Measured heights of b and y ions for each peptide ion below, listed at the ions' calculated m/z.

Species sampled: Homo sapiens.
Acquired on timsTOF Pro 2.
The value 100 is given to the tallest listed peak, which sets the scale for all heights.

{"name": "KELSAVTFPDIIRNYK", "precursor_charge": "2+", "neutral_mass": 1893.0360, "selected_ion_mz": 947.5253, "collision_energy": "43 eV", "mz_array": [628.366, 729.414, 806.488, 876.483, 1018.568, 1165.636, 1266.684], "intensity_array": [100, 61, 33, 56, 33, 67, 67], "label": ["b6", "b7", "y6", "b8", "y8", "y9", "y10"]}

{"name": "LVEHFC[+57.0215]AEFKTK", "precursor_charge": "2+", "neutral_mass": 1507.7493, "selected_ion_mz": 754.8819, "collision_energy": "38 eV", "mz_array": [479.261, 523.324, 626.330, 652.366, 723.404, 786.360, 883.434, 986.440, 1030.503, 1133.508, 1167.562, 1362.651], "intensity_array": [75, 100, 10, 73, 86, 10, 11, 70, 83, 25, 82, 93], "label": ["b4", "y4", "b5", "y5", "y6", "b6", "y7", "b8", "y8", "b9", "y9", "b11"]}

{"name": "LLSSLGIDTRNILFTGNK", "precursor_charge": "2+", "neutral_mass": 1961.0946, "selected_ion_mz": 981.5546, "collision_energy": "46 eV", "mz_array": [261.156, 514.324, 566.293, 679.377, 1056.605], "intensity_array": [38, 100, 88, 56, 93], "label": ["y2", "b5", "y5", "y6", "b10"]}

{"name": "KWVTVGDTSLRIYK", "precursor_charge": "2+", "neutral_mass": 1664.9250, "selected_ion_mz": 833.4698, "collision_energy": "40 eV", "mz_array": [515.298, 786.414, 995.552, 1052.573, 1252.690], "intensity_array": [88, 100, 56, 60, 44], "label": ["b4", "b7", "y8", "y9", "y11"]}

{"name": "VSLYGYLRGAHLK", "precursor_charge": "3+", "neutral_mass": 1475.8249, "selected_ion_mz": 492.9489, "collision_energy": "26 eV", "mz_array": [479.285, 507.796, 589.327, 645.870, 665.867, 681.415, 689.385, 1014.584, 1080.584, 1177.648], "intensity_array": [39, 53, 20, 55, 23, 11, 100, 19, 23, 11], "label": ["y8(2+)", "y9(2+)", "y10(2+)", "y11(2+)", "b12(2+)", "y6", "y12(2+)", "y9", "b10", "y10"]}

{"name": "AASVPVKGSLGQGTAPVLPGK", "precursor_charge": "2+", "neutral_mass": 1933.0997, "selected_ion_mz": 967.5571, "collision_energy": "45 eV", "mz_array": [301.187, 414.271, 426.235, 610.392, 681.429, 710.420, 797.452, 910.536, 967.557, 1024.579, 1152.637, 1281.716, 1409.811, 1520.843, 1605.932], "intensity_array": [80, 25, 37, 38, 29, 12, 18, 17, 100, 41, 14, 19, 29, 12, 6], "label": ["y3", "y4", "b5", "y6", "y7", "b8", "b9", "b10", "y10", "y11", "b13", "y14", "y15", "b17", "y17"]}

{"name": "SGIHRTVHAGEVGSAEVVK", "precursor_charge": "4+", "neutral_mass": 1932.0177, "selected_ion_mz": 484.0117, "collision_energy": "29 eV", "mz_array": [246.181, 258.145, 316.684, 345.250, 376.214, 395.204, 444.744, 459.251, 474.292, 480.262, 508.773, 545.329, 551.305, 573.294, 591.809, 622.828, 632.361, 651.339, 652.353, 689.383, 694.855, 730.374, 751.421, 788.451, 794.895, 844.429, 888.480, 917.494, 959.517, 974.515, 1016.538], "intensity_array": [19, 12, 17, 27, 19, 11, 60, 17, 35, 39, 34, 21, 11, 100, 14, 19, 18, 14, 14, 22, 14, 13, 26, 5, 17, 8, 9, 7, 4, 12, 9], "label": ["y2", "b3", "y6(2+)", "y3", "b7(2+)", "b4", "b8(2+)", "y9(2+)", "y4", "b9(2+)", "b10(2+)", "y5", "b5", "b11(2+)", "y12(2+)", "b12(2+)", "y6", "b13(2+)", "b6", "y7", "b14(2+)", "b15(2+)", "b7", "y8", "b16(2+)", "b17(2+)", "b8", "y9", "b9", "y10", "b10"]}

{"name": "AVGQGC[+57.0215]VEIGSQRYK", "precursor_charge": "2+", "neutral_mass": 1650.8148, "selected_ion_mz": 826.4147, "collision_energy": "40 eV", "mz_array": [573.245, 672.313, 681.368, 738.389, 801.356, 851.473, 980.516, 1239.615, 1296.636, 1481.717], "intensity_array": [66, 85, 50, 63, 82, 83, 55, 100, 88, 55], "label": ["b6", "b7", "y5", "y6", "b8", "y7", "y8", "y10", "y11", "y13"]}

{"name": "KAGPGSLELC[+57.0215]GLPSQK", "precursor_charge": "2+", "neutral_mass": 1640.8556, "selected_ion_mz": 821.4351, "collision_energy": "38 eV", "mz_array": [459.256, 740.394, 902.476, 1070.530, 1183.614, 1288.657, 1385.709], "intensity_array": [100, 90, 91, 85, 71, 73, 66], "label": ["y4", "b8", "y8", "b11", "b12", "y12", "y13"]}

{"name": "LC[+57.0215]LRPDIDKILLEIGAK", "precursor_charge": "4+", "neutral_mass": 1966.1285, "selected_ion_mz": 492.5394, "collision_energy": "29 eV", "mz_array": [378.197, 388.255, 517.298, 543.307, 630.382, 669.384, 712.922, 743.466, 755.387, 856.550, 868.471, 983.498], "intensity_array": [100, 76, 75, 78, 47, 59, 59, 69, 23, 33, 51, 40], "label": ["b6(2+)", "y4", "y5", "b4", "y6", "b11(2+)", "y13(2+)", "y7", "b6", "y8", "b7", "b8"]}

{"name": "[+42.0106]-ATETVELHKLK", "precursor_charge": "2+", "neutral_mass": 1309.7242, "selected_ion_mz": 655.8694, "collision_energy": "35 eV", "mz_array": [215.103, 260.197, 344.145, 388.292, 445.193, 525.351, 544.261, 638.435, 673.304, 767.477, 786.388, 866.546, 923.447, 967.594, 1051.542, 1096.636, 1164.626, 1197.684], "intensity_array": [41, 68, 47, 70, 51, 54, 21, 35, 38, 99, 23, 100, 32, 62, 46, 16, 27, 30], "label": ["b2", "y2", "b3", "y3", "b4", "y4", "b5", "y5", "b6", "y6", "b7", "y7", "b8", "y8", "b9", "y9", "b10", "y10"]}

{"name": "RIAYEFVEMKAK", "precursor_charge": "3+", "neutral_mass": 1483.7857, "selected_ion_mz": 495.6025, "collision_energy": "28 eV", "mz_array": [218.150, 239.146, 270.192, 303.668, 317.171, 341.230, 346.245, 353.202, 390.706, 426.736, 440.240, 477.285, 491.257, 504.293, 606.328, 608.308, 633.336, 634.329, 669.847, 705.396, 780.404, 852.465, 879.472, 981.507, 1008.515, 1139.555, 1144.571, 1267.650], "intensity_array": [2, 2, 4, 2, 4, 19, 9, 3, 5, 2, 3, 21, 2, 24, 56, 1, 100, 4, 4, 33, 11, 11, 6, 3, 3, 2, 1, 2], "label": ["y2", "y4(2+)", "b2", "y5(2+)", "b5(2+)", "b3", "y3", "y6(2+)", "b6(2+)", "y7(2+)", "b7(2+)", "y4", "y8(2+)", "b4", "y5", "y10(2+)", "b5", "b10(2+)", "b11(2+)", "y6", "b6", "y7", "b7", "y8", "b8", "b9", "y9", "b10"]}